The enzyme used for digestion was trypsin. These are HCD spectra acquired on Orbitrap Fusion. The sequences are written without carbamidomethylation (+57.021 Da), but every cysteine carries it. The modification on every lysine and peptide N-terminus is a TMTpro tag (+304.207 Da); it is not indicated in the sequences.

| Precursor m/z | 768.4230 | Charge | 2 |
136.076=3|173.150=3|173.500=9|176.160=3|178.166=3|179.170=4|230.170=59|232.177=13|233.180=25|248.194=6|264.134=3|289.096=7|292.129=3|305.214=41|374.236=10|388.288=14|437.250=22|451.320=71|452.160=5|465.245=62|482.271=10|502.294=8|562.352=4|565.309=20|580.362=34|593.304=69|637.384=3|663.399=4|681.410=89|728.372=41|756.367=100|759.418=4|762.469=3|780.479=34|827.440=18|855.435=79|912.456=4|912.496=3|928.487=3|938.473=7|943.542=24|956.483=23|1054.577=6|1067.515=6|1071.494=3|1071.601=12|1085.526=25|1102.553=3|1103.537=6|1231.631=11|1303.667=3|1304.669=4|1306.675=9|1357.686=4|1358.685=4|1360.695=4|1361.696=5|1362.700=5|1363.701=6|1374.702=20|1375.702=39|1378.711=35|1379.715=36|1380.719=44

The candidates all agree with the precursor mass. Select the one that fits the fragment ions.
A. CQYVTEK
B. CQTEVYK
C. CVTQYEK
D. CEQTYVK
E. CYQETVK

Answer: A

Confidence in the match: almost certain
Fragment assignments: 756.367 [b3], 681.410 [y3], 855.435 [b4], 451.320 [y1], 593.304 [b2], 465.245 [b1], 728.372 [a3], 305.214 [cleaved tag], 580.362 [y2], 780.479 [y4], 1085.526 [b6], 943.542 [y5], 956.483 [b5], 437.250 [a1], 565.309 [a2], 827.440 [a4], 1071.601 [y6], 938.473 [b5-H2O], 1054.577 [y6-NH3], 1067.515 [b6-H2O], 562.352 [y2-H2O], 759.418 [parent-H2O^2], 663.399 [y3-H2O], 292.129 [internal-QY], 928.487 [a5], 136.076 [imm(Y)], 762.469 [y4-H2O], 264.134 [internal-QY-CO]